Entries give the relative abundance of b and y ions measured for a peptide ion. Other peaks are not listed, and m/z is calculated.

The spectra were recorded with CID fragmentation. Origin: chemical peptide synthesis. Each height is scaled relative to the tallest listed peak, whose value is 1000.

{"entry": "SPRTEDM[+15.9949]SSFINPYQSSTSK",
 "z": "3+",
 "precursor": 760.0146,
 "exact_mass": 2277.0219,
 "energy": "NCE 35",
 "MZ": [335.19, 341.19, 417.18, 422.22, 442.24, 449.22, 460.69, 504.21, 506.24, 509.26, 562.78, 571.28, 577.74, 634.28, 636.32, 637.32, 679.83, 686.31, 691.31, 723.35, 739.83, 796.87, 800.38, 821.36, 833.35, 854.38, 885.39, 897.43, 920.38, 928.91, 972.43, 1007.41, 1011.47, 1022.95, 1124.56, 1154.48, 1267.56, 1271.63, 1381.61],
 "RelativeIntensity": [30, 20, 60, 50, 20, 230, 20, 50, 300, 160, 130, 20, 290, 720, 60, 110, 20, 50, 800, 80, 90, 40, 70, 70, 50, 10, 180, 1000, 60, 50, 80, 110, 820, 60, 160, 210, 130, 30, 60],
 "ion": ["y3+", "b3+", "b7++", "y4+", "b4+", "y8++", "b8++", "b9++", "y9++", "y5+", "y10++", "b5+", "b10++", "b11++", "y11++", "y6+", "y12++", "b6+", "b12++", "y13++", "b13++", "y14++", "y7+", "b14++", "b7+", "y15++", "b15++", "y8+", "b8+", "b16++", "b17++", "b9+", "y9+", "b18++", "y10+", "b10+", "b11+", "y11+", "b12+"]}

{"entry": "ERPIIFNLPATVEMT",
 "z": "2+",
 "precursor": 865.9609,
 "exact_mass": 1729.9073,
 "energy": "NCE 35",
 "MZ": [286.15, 380.15, 479.22, 496.29, 576.33, 580.26, 609.37, 626.86, 651.30, 676.39, 740.91, 748.35, 756.44, 801.44, 806.43, 870.48, 975.48, 983.57, 1080.62, 1122.55, 1151.66, 1235.63, 1252.70, 1351.77, 1445.77, 1480.82],
 "RelativeIntensity": [30, 40, 20, 40, 10, 30, 180, 30, 10, 90, 660, 610, 120, 40, 1000, 20, 30, 570, 20, 120, 100, 50, 90, 230, 80, 90],
 "ion": ["b2+", "y3+", "y4+", "b4+", "b10++", "y5+", "b5+", "b11++", "y6+", "b12++", "b13++", "y7+", "b6+", "y14++", "b14++", "b7+", "y9+", "b8+", "b9+", "y10+", "b10+", "y11+", "b11+", "b12+", "y13+", "b13+"]}

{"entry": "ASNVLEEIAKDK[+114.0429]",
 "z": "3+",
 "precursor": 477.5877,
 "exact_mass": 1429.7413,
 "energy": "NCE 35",
 "MZ": [159.08, 252.64, 261.16, 273.12, 288.16, 344.70, 372.19, 376.18, 409.22, 485.27, 504.28, 530.29, 575.31, 579.82, 585.80, 614.31, 636.84, 680.36, 688.40, 743.36, 817.44, 856.44, 946.48],
 "RelativeIntensity": [50, 10, 60, 60, 30, 240, 280, 60, 40, 50, 100, 1000, 300, 170, 50, 40, 520, 130, 70, 90, 60, 10, 10],
 "ion": ["b2+", "y3++", "y1+", "b3+", "y4++", "y5++", "b4+", "y2+", "y6++", "b5+", "y3+", "y8++", "y4+", "y9++", "b11++", "b6+", "y10++", "y11++", "y5+", "b7+", "y6+", "b8+", "y7+"]}

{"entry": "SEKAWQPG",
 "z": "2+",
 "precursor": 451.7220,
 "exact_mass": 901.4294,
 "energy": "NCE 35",
 "MZ": [173.09, 217.08, 301.15, 365.68, 414.21, 416.21, 487.23, 558.27, 602.29, 686.36, 730.35],
 "RelativeIntensity": [600, 40, 70, 30, 60, 30, 10, 20, 140, 90, 1000],
 "ion": ["y2+", "b2+", "y3+", "b6++", "b7++", "b4+", "y4+", "y5+", "b5+", "y6+", "b6+"]}

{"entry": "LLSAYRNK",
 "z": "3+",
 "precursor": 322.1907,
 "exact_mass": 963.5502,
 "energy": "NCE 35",
 "MZ": [227.18, 369.70, 417.26, 426.24],
 "RelativeIntensity": [120, 1000, 50, 330],
 "ion": ["b2+", "y6++", "y3+", "y7++"]}

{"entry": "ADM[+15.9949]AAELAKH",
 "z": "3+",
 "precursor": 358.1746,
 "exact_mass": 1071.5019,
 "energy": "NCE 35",
 "MZ": [156.08, 187.07, 234.65, 284.17, 299.17, 334.11, 334.69, 370.21, 405.14, 443.73, 459.22, 468.29, 476.18, 501.24, 597.34, 605.22, 668.37],
 "RelativeIntensity": [80, 110, 90, 10, 20, 30, 170, 170, 10, 1000, 20, 60, 20, 570, 20, 30, 10],
 "ion": ["y1+", "b2+", "y4++", "y2+", "y5++", "b3+", "y6++", "y7++", "b4+", "y8++", "b9++", "y4+", "b5+", "y9++", "y5+", "b6+", "y6+"]}

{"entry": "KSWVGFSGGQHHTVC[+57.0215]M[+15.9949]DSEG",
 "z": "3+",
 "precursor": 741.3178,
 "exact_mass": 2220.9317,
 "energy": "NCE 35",
 "MZ": [292.11, 501.28, 526.19, 554.18, 558.30, 586.29, 594.72, 654.82, 658.75, 687.26, 705.37, 714.21, 754.87, 759.29, 792.40, 813.28, 834.89, 861.34, 908.41, 910.87, 914.32, 965.92, 1003.91, 1009.44, 1047.43, 1051.38],
 "RelativeIntensity": [54, 54, 54, 81, 27, 27, 27, 108, 189, 81, 432, 567, 432, 54, 27, 27, 324, 324, 378, 135, 27, 973, 243, 784, 1000, 27],
 "ion": ["y3+", "b4+", "y9++", "y5+", "b5+", "b11++", "y10++", "b12++", "y11++", "y12++", "b6+", "y6+", "b14++", "y14++", "b7+", "y7+", "b15++", "y16++", "b16++", "y17++", "y8+", "b17++", "y18++", "b18++", "y19++", "y9+"]}

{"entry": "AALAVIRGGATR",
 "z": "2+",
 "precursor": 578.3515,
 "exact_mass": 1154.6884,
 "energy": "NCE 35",
 "MZ": [175.12, 256.17, 276.17, 327.20, 347.20, 348.23, 365.72, 376.74, 404.23, 405.25, 415.25, 426.27, 440.77, 450.77, 461.25, 507.31, 539.36, 542.83, 617.35, 695.46, 730.43, 752.48, 809.50, 829.50, 880.54, 900.54, 981.58],
 "RelativeIntensity": [179, 393, 48, 452, 48, 12, 24, 12, 119, 24, 83, 286, 60, 131, 1000, 214, 119, 48, 48, 405, 83, 60, 71, 60, 155, 48, 595],
 "ion": ["y1+", "b3+", "y2+", "b4+", "y3+", "b7++", "y7++", "b8++", "y4+", "b9++", "y8++", "b5+", "b10++", "y9++", "y5+", "y10++", "b6+", "y11++", "y6+", "b7+", "y7+", "b8+", "b9+", "y8+", "b10+", "y9+", "b11+"]}

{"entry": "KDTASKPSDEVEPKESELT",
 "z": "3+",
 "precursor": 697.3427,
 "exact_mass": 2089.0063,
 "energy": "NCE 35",
 "MZ": [233.15, 244.13, 402.21, 416.21, 449.22, 465.73, 466.73, 503.25, 530.25, 580.79, 631.34, 638.30, 644.31, 706.36, 730.34, 756.88, 803.41, 815.43, 821.40, 837.91, 864.92, 873.43, 923.95, 929.44, 930.45, 932.46, 981.46, 985.98, 1031.53, 1059.50, 1158.56, 1160.57, 1287.61, 1459.68],
 "RelativeIntensity": [35, 35, 18, 35, 18, 105, 35, 88, 88, 316, 211, 35, 438, 18, 88, 123, 597, 35, 140, 35, 88, 88, 158, 790, 298, 175, 1000, 912, 88, 35, 53, 123, 123, 35],
 "ion": ["y2+", "b2+", "y7++", "b4+", "y4+", "b9++", "y8++", "b5+", "b10++", "y10++", "b6+", "y11++", "b12++", "y6+", "y13++", "b14++", "y7+", "b8+", "b15++", "y15++", "b16++", "y16++", "y17++", "b17++", "b9+", "y8+", "y18++", "b18++", "y9+", "b10+", "b11+", "y10+", "b12+", "y13+"]}

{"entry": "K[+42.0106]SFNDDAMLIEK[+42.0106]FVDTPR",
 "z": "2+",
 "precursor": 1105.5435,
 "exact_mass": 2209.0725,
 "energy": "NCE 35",
 "MZ": [373.22, 405.21, 488.25, 519.26, 587.31, 634.28, 731.39, 734.38, 749.31, 820.35, 861.92, 903.44, 904.49, 951.39, 969.96, 976.97, 1018.49, 1020.49, 1033.53, 1064.47, 1146.62, 1177.56, 1259.70, 1306.60, 1390.74, 1461.78, 1476.70, 1576.80, 1623.77, 1691.83, 1722.84, 1805.87, 1837.87, 1938.92, 1952.94],
 "RelativeIntensity": [170, 10, 200, 40, 250, 80, 30, 440, 60, 40, 10, 60, 400, 80, 40, 40, 20, 20, 1000, 200, 600, 240, 520, 130, 290, 180, 160, 150, 120, 60, 150, 60, 210, 100, 20],
 "ion": ["y3+", "b3+", "y4+", "b4+", "y5+", "b5+", "y12++", "y6+", "b6+", "b7+", "b14++", "y15++", "y7+", "b8+", "b16++", "y16++", "b17++", "y17++", "y8+", "b9+", "y9+", "b10+", "y10+", "b11+", "y11+", "y12+", "b12+", "y13+", "b13+", "y14+", "b14+", "y15+", "b15+", "b16+", "y16+"]}